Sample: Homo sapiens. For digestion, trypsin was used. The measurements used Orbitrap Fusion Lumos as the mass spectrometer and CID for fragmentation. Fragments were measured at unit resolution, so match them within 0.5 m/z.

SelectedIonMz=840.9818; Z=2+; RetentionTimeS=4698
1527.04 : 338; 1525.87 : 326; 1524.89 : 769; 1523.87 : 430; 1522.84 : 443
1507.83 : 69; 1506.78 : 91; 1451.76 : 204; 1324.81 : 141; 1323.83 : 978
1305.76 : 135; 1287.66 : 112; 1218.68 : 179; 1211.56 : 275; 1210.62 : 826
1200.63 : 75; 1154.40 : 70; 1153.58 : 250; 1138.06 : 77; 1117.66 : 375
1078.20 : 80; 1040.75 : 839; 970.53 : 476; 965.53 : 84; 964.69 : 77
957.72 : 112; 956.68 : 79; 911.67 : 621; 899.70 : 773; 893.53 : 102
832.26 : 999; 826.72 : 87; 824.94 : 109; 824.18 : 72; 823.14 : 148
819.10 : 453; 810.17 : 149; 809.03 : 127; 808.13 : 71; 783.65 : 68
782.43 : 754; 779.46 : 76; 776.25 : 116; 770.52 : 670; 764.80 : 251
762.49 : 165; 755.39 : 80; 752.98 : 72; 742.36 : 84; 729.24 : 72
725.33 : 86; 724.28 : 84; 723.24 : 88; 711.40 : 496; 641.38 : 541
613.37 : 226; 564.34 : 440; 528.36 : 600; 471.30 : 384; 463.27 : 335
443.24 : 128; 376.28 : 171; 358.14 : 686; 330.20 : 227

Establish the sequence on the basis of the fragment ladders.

The precursor at m/z 840.9818 with charge 2+ has a neutral mass of 1679.949 Da.

y series, C-terminal residue first, counted from water plus a proton (19.018):
y1 376.28: +357.26 = K(+229.16)
y2 463.27: +86.99 = S
y3 564.34: +101.07 = T
y4 711.40: +147.06 = F
y5 782.43: +71.03 = A
y6 911.67: +129.24 = E
y8 1153.58: +241.91 = a gap that fits E + L/I, or N + Q (order open)
y9 1210.62: +57.04 = G
y10 1323.83: +113.21 = L/I
MH+ - last y ion: 357.13 = Q with the terminal +229.16

b ladder, read from the N-terminal end, beginning with a proton (1.007):
b1 358.14: +357.13 = Q with the terminal +229.16
b2 471.30: +113.16 = L/I
b3 528.36: +57.06 = G
b4 641.38: +113.02 = L/I
b5 770.52: +129.14 = E
b7 970.53: +200.01 = a gap that fits A + E, or L/I + S, or T + V (order open)
b8 1117.66: +147.13 = F
b9 1218.68: +101.02 = T
Remainder from the last b ion to MH+ minus water: 444.27 = a gap that fits K(+229.16) + S (order open)

The peptide that matches is [TMT6plex]-QLGIEEAFTSK[TMT6plex], with a calculated mass of 1679.950 Da. The masses do not tell L from I, so that choice is not read from the ladders.

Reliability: very high
Fragment assignments: 832.26 is precursor-H2O++, 1323.83 is y10, 1210.62 is y9, 782.43 is y5, 358.14 is b1, 770.52 is b5, 911.67 is y6, 528.36 is b3, 641.38 is b4, 711.40 is y4, 970.53 is b7, 564.34 is y3, 471.30 is b2, 1117.66 is b8, 463.27 is y2, 1211.56 is y9 iso1, 1153.58 is y8, 330.20 is a1, 613.37 is a4, 1218.68 is b9, 376.28 is y1, 1324.81 is y10 iso1, 1305.76 is b10 or y10-H2O, 443.24 is a2, 1287.66 is b10-H2O, 893.53 is y6-H2O, 1200.63 is b9-H2O, 1154.40 is y8 iso1